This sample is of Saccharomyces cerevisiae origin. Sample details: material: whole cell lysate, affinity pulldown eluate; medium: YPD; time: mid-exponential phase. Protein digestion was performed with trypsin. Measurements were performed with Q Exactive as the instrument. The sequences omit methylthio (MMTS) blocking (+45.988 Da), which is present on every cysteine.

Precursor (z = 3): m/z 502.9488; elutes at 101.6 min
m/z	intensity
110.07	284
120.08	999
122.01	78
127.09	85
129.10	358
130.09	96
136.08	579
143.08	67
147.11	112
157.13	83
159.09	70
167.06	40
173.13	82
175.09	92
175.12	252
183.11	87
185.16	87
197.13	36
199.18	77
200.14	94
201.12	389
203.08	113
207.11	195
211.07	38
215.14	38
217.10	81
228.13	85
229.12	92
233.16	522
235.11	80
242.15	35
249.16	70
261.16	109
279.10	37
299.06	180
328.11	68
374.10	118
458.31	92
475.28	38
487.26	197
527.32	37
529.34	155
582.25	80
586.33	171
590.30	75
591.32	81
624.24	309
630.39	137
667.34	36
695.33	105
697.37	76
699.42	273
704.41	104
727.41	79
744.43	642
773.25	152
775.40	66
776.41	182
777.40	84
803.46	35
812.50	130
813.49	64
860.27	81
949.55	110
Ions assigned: 175.12 (y1+); 487.26 (y5+); 586.33 (y6+); 699.42 (y7+); 812.50 (y8+); 949.55 (y9+); 475.28 (y9++); 697.37 (y13++); 229.12 (b2+); 695.33 (b6+); 207.11 (y4-NH3++); 201.12 (a2+); 667.34 (a6+); 110.07 (immonium H)
First choice: LN[Deamidated]ETVHILVGTPGR 95%
Mods: deamidation on N2; Elemental formula: C66H111N19O21; Monoisotopic mass: 1505.8202 Da; Precursor mass error: +2.9 ppm; Backbone bonds with an ion: 8 of 13; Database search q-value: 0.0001; Source protein: ATP-dependent RNA helicase DHH1 (DHH1, P39517); Organism: Saccharomyces cerevisiae; Neutral mass: 1505.825 Da; Order not fixed by the main ion series: E3-V5, G10-G13